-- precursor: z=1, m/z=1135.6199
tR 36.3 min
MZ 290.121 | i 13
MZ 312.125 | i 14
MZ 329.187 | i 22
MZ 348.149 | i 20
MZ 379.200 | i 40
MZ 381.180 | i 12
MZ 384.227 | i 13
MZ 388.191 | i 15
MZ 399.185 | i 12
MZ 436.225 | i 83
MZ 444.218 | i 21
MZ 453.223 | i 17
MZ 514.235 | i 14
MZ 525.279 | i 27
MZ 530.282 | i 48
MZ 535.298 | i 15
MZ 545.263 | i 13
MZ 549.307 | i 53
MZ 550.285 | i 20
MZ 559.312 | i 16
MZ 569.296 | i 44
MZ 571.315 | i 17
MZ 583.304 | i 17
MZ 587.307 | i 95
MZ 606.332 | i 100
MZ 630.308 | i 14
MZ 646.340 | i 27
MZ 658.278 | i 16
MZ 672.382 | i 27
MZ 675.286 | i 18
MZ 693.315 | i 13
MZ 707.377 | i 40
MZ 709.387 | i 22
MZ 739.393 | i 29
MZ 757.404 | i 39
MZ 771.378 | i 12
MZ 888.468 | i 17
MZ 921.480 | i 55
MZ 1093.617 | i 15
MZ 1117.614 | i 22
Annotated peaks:
379.200,y3 +MTK
436.225,y4 +G
549.307,y5 +I
606.332,y6 +G
707.377,y7 +T
921.480,y9 +VD
530.282,b5
587.307,b6 +G
757.404,b8 +IG
888.468,b9 +M
569.296,b6-H2O
739.393,b8-H2O
559.312,a6
1117.614,prec-H2O
290.121,int(GMT)
329.187,int(TGIG)
Possible sequences:
1) TIVDTGIGMTK: 0.50
2) TLVDTGIGMTK: 0.50
Neutral mass: 1134.613 Da

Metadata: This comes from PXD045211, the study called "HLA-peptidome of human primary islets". Species of origin: Homo sapiens. Sample conditions: material: pancreatic islets; clinical group: non-diabetic donor; treatment: none (untreated); extract: HLA class I-bound peptides (W6/32 immunoprecipitation). Data were acquired on peptides that had not been treated with a protease. Instrument: timsTOF SCP.